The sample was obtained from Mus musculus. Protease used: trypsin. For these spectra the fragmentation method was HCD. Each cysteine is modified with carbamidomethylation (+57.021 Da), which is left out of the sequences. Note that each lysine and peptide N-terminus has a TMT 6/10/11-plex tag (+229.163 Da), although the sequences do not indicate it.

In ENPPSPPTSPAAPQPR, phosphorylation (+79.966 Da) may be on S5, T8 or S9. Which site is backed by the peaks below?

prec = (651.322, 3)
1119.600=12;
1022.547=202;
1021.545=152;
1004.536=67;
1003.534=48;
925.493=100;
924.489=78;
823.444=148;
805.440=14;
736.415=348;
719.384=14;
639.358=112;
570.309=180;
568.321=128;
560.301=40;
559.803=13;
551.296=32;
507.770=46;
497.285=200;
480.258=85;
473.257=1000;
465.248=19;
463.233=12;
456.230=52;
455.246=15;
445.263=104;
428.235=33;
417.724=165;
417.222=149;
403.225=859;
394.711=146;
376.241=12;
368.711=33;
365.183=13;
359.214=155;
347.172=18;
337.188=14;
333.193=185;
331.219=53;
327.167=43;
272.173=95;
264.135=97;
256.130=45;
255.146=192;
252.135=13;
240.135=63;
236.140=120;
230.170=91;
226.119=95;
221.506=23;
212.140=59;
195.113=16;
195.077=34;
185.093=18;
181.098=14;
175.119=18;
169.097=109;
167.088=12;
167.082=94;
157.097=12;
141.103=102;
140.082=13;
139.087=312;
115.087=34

Ion(s) y11++ at 559.803, y9 at 924.489 and y10 at 1021.545: match for S5, no match for T8. It is S5, and not S9, that fits y8 at 823.444, y9 at 924.489 and y10 at 1021.545. The modification sits at S5, so the peptide is ENPPS(ph)PPTSPAAPQPR.

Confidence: firm
Interpreted peaks: 141.103 (PA-CO internal); 157.097 (SP-CO internal); 167.082 (SP-H2O internal); 169.097 (PA internal); 175.119 (y1); 185.093 (SP internal); 195.113 (PP internal); 226.119 (PQ internal); 230.170 (tag ion); 240.135 (PAA internal); 255.146 (y2-NH3); 256.130 (SPA internal); 272.173 (y2); 327.167 (SPAA internal); 331.219 (a1); 337.188 (PAAP internal); 359.214 (b1); 368.711 (y7++); 403.225 (y8-H2O++); 445.263 (a2); 455.246 (b2-H2O); 456.230 (b2-NH3); 465.248 (PAAPQ internal); 473.257 (b2); 480.258 (y4-NH3); 497.285 (y4); 551.296 (y5-NH3); 559.803 (y11++); 568.321 (y5); 570.309 (b3); 639.358 (y6); 719.384 (y7-NH3); 736.415 (y7); 805.440 (y8-H2O); 823.444 (y8); 924.489 (y9); 1003.534 (y10-H2O); 1021.545 (y10)